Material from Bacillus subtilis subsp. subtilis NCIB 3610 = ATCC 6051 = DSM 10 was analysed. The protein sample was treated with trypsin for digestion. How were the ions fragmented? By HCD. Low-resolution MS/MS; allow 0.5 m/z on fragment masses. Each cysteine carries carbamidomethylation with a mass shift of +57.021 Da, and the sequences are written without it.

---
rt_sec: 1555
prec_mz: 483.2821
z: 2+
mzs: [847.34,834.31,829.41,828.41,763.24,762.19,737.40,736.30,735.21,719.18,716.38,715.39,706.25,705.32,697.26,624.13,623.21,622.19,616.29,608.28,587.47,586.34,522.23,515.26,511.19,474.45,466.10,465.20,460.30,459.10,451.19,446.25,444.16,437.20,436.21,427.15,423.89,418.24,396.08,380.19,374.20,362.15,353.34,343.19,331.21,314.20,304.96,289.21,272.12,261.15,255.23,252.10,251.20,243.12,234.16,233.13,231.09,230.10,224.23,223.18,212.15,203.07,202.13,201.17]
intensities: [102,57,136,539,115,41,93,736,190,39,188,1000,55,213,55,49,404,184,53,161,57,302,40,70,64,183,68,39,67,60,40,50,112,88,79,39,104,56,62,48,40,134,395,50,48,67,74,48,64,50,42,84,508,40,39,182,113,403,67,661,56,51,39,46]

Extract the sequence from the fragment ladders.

Given a precursor m/z of 483.2821 and a charge of 2+, the neutral mass equals 964.550 Da.

y ladder as read from the C-terminus, with water plus a proton (19.018) as the base:
y 331.21: +312.19 = maybe R + R
y 444.16: +112.95 = L/I
y 515.26: +71.10 = A
y 586.34: +71.08 = A
y 715.39: +129.05 = E
y 828.41: +113.02 = L/I
Interval from the last y ion to the full peptide (MH+): 137.15 = H

The b ions, taken from the N-terminus, build up from a proton (1.007):
b2 251.20: +250.19 = perhaps H + L/I, or S + Y (order unknown)
b3 380.19: +128.99 = E
b4 451.19: +71.00 = A
b5 522.23: +71.04 = A

Combined: HLEAAL<312.19>. These steps give only the mass of each gap. Leu and Ile weigh the same, so both are written L.

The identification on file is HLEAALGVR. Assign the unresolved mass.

312.19: GVR, 312.191 by calculation
Whole peptide: calculated 964.545 Da, measured 964.550.

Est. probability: 0.99
Peak assignments: 223.18 [a2]; 233.13 [b2-H2O]; 251.20 [b2]; 314.20 [y3-NH3]; 331.21 [y3]; 362.15 [b3-H2O]; 380.19 [b3]; 444.16 [y4]; 451.19 [b4]; 474.45 [precursor-H2O++]; 515.26 [y5]; 522.23 [b5]; 586.34 [y6]; 587.47 [y6 isotope]; 715.39 [y7]; 716.38 [y7 isotope]; 828.41 [y8]; 829.41 [y8 isotope]